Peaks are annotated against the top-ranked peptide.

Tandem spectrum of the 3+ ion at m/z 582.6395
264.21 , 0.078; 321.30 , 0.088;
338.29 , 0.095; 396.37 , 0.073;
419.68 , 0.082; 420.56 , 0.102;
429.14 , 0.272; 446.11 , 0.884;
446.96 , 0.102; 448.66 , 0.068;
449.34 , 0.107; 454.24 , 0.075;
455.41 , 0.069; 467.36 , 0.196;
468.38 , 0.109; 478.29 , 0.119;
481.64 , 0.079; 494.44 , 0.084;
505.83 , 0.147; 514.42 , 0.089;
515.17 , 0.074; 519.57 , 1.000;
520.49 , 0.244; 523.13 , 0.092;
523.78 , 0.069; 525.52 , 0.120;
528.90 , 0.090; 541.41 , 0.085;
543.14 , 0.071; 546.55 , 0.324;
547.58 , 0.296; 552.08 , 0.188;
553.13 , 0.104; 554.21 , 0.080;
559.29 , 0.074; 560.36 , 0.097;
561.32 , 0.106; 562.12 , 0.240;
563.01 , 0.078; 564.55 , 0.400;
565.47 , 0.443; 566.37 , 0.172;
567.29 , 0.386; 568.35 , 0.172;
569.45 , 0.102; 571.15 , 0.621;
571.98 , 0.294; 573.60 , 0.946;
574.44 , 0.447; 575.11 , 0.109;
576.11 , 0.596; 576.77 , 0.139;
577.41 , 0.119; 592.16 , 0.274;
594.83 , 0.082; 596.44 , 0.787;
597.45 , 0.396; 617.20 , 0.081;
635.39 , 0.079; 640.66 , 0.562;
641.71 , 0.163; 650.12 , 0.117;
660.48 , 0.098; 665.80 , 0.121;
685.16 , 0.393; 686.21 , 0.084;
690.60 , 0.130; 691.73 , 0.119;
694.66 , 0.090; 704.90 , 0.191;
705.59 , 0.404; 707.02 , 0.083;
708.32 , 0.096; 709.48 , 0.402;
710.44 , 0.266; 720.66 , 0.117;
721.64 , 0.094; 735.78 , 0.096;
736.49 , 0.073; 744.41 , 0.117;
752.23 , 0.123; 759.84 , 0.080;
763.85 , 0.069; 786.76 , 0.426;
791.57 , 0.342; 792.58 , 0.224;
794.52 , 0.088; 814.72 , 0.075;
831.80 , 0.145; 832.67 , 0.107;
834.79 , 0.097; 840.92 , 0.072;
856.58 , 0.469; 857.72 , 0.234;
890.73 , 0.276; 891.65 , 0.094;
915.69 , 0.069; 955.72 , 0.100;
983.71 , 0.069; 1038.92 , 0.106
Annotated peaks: y2 +YR (338.29), y3 +E (467.36), y4 +E (596.44), y5 +L (709.48), y6 +F (856.58), y7 +V (955.72), y7(2+) (478.29), y8(2+) +F (552.08), b7 (791.57), b7(2+) (396.37), b8(2+) +V (446.11), b9(2+) +F (519.57), b10(2+) +L (576.11), b11(2+) +E (640.66), b12(2+) +E (704.90), b13(2+) +Y (786.76), y2-NH3 (321.30), y3-H2O (449.34), y4 M+1 (597.45), b7 M+1 (792.58), y6 M+1 (857.72)
Leading candidate: RPATAFFVFLEEYR
Confidence: 99%
Runners-up: none in contention
Mods: none | Chemical formula: C84H120N20O21 | Calculated mass: 1744.8937 Da | Precursor error: +1.7 ppm | Cleavages seen: 8 of 13 | Neutral mass: 1744.897 Da

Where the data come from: The sample originates from Selaginella moellendorffii. Proteolysis: trypsin. Data acquired on Orbitrap Fusion Lumos. Fragment tolerance: 0.5 m/z.